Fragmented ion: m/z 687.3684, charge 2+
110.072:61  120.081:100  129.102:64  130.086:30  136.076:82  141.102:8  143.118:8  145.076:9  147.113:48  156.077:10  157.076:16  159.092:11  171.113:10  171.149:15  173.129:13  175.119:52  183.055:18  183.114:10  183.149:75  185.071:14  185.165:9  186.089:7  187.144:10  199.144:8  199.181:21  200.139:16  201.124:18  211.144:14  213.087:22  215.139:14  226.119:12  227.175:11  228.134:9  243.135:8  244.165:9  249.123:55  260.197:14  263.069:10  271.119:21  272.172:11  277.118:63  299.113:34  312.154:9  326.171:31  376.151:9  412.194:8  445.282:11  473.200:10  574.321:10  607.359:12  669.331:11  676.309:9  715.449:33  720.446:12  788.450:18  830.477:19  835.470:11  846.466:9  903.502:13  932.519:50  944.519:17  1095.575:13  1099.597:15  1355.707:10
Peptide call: PIDM[Oxidation]ITIEANIK
Estimated probability: 99%
Mods: oxidation on M4
Precursor mass error: -3.6 ppm
Bond coverage: 7 of 11
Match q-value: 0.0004
Fragment ions: a2 at 183.149; y1-H2O at 129.102; y1 at 147.113; b3 at 326.171; y1-NH3 at 130.086; y7 at 788.450; y10-CH4SO at 1099.597; b2 at 211.144; y2 at 260.197; b6-H2O at 669.331; y4 at 445.282; y5 at 574.321

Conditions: Species in the dataset: Spodoptera frugiperda and Trichoplusia ni. Sample conditions: strain: Sf21; material: cells; extract: tryptic peptides, high pH reversed-phase prefractionated; method: MaxQuant Andromeda peak list, HCD FTMS. The digest was prepared with trypsin. Fragments with a clear isotope pattern were recalculated as singly charged ions.